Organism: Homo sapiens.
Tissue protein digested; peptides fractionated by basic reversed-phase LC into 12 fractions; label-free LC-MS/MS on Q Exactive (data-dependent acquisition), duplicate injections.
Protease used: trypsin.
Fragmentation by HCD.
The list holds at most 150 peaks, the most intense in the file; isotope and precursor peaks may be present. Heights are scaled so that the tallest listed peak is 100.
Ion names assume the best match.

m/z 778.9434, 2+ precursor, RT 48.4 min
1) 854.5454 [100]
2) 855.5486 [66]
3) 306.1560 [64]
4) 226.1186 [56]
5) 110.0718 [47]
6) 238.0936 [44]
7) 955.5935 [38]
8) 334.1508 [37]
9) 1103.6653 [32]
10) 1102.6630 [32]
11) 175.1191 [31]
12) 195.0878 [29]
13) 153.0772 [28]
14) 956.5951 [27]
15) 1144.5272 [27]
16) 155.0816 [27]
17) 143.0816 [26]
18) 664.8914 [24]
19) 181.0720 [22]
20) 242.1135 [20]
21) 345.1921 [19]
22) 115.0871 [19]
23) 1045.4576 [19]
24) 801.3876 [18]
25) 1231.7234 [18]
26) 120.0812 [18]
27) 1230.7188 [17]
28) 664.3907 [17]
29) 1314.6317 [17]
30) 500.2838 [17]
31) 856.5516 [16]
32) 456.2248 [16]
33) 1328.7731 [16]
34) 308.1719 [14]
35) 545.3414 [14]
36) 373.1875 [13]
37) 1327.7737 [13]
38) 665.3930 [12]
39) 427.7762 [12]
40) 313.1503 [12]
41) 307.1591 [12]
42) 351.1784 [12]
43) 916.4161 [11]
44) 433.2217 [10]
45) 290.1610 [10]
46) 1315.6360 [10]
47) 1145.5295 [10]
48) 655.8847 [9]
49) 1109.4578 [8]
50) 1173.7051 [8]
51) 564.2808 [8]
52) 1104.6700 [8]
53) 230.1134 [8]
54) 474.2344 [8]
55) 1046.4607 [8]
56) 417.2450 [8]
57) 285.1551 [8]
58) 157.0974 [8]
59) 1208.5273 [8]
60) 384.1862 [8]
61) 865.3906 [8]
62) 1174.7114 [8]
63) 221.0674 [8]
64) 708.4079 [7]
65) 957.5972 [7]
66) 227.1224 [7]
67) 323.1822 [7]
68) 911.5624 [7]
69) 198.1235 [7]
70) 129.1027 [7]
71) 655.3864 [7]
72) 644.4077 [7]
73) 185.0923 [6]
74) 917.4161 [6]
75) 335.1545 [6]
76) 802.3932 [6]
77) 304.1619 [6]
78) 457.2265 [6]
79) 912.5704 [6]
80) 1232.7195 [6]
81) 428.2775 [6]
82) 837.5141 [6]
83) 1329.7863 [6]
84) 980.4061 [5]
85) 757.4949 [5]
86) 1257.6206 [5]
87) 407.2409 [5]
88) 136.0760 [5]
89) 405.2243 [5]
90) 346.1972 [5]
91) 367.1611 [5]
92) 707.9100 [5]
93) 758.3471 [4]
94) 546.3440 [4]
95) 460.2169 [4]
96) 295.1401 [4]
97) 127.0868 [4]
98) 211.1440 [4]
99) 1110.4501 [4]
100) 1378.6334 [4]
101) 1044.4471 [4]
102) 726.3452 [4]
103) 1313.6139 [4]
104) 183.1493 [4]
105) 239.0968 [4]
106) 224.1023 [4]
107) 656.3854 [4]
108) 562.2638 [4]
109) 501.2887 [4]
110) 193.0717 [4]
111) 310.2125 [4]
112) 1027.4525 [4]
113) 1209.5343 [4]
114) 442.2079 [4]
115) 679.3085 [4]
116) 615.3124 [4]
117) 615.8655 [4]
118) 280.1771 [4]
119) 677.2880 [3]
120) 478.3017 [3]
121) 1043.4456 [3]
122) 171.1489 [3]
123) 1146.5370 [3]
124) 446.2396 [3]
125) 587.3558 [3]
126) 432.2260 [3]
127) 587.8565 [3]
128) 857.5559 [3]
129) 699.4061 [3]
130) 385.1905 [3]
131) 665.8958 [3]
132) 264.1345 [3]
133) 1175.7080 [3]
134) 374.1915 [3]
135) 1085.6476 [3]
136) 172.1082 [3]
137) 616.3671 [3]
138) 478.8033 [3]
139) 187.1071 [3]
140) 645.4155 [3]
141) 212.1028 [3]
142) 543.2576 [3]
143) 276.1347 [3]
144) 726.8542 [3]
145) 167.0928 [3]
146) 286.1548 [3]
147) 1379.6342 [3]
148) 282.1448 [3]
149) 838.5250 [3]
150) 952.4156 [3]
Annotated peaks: y1 175.1191; y2 304.1619; y3 417.2450; y4 545.3414; y5 644.4077; y6 757.4949; y7 854.5454; y7++ 427.7762; y8 955.5935; y8++ 478.3017; y9 1102.6630; y10 1173.7051; y10++ 587.3558; y11 1230.7188; y11++ 615.8655; y12 1327.7737; y12++ 664.3907; y13++ 707.9100; b1 143.0816; b2 230.1134; b4 384.1862; y2-H2O 286.1548; y7-NH3 837.5141; y12-H2O++ 655.3864; y12-NH3++ 655.8847; b2-H2O 212.1028; a1 115.0871; int SPG-H2O 224.1023; int PGA 226.1186; int SPG 242.1135; int GAF 276.1347; int PLV 310.2125; int SPGA 313.1503; int PGAF 373.1875; int PGAFT 474.2344; imm F 120.0812; int PGA 13C 227.1224; int PGAF 13C 374.1915; b4 13C 385.1905; y7++ 13C 428.2775; y8++ 13C 478.8033; y4 13C 546.3440; y10++ 13C 587.8565; y11++ 13C 616.3671; y5 13C 645.4155; y12-NH3++ 13C 656.3854; y12++ 13C 664.8914; y12++ 13C2 665.3930; y12++ 13C3 665.8958; y13++ 13C 708.4079; y7-NH3 13C 838.5250; y7 13C 855.5486; y7 13C2 856.5516; y7 13C3 857.5559; y8 13C 956.5951; y8 13C2 957.5972; y9 13C 1103.6653; y9 13C2 1104.6700; y10 13C 1174.7114; y10 13C2 1175.7080; y11 13C 1231.7234; y11 13C2 1232.7195; y12 13C 1328.7731; y12 13C2 1329.7863
Candidate peptides:
- [Carbamyl]-VSPGAFTPLVKLER [confident, 99%]
Modified residues: carbamylation on the N-terminus
Formula: C71H117N19O20
Monoisotopic mass: 1555.8722 Da
Share of listed intensity explained: 51%
From protein: Decorin (DCN, P07585)
Protein positions: 120-133
Observed mass: 1555.872 Da